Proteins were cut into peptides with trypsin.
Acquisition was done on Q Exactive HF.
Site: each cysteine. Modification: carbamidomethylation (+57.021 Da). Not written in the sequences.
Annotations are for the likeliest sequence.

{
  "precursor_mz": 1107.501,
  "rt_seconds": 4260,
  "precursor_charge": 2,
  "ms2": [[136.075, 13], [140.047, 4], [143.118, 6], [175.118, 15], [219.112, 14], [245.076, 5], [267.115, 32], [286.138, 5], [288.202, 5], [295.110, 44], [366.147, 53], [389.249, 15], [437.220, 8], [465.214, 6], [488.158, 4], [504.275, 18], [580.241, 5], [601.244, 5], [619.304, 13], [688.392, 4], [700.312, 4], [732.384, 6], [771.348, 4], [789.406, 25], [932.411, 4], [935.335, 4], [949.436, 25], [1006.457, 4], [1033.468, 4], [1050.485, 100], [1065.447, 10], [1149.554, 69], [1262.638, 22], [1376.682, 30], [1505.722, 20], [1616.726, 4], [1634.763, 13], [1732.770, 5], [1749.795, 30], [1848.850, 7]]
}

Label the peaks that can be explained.
mz,ion
136.075,imm Y
175.118,y1
245.076,internal-DE
267.115,a2
286.138,internal-AVD
288.202,y2
295.110,b2
366.147,b3
389.249,y3
437.220,a4
465.214,b4
488.158,internal-DEEN
504.275,y4
580.241,b5
619.304,y5
732.384,y6
789.406,y7
932.411,y8-NH3
935.335,b8-NH3
949.436,y8
1033.468,y9-NH3
1050.485,y9
1065.447,b9
1149.554,y10
1262.638,y11
1376.682,y12
1505.722,y13
1634.763,y14
1732.770,y15-NH3
1749.795,y15
1848.850,y16

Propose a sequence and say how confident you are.
YMAVDEENLVTCGLDDTIR
Match confidence: fairly confident, 90%
Runners-up: none found